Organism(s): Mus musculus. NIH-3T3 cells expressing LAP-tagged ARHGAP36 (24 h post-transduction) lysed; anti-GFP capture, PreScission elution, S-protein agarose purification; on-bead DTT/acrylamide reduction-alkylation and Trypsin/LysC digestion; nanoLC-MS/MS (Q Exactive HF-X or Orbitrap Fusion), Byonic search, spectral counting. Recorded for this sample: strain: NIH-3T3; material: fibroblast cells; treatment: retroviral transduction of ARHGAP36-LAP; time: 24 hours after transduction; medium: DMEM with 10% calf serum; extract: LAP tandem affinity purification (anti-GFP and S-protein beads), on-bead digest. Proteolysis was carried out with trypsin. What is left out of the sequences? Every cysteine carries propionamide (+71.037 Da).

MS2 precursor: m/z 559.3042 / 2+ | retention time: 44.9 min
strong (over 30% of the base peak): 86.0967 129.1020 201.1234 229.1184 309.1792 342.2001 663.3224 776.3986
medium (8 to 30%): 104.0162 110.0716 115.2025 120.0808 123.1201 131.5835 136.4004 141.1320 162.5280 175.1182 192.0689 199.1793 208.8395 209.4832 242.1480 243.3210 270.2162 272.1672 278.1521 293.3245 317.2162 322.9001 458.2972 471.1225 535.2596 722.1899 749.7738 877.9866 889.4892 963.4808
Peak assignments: 175.12 y1 +R; 535.26 y4 +QTM; 663.32 y5 +Q; 776.40 y6 +I; 889.49 y7 +L; 229.12 b2 +DL; 342.20 b3 +L; 201.12 a2; 242.15 int. IQ; 86.10 imm(L/I)
Assignment: DLLIQQTMR, probability 0.99
Modifications: none
Mass error: -2.0 ppm
Cleavages seen: 5 of 8
Protein match: E3 ubiquitin-protein ligase UBR5 (Ubr5, Q80TP3)
Location: 2243-2251
Neutral mass: 1116.594 Da
Residues the ladder does not order: D1-L2, Q6-M8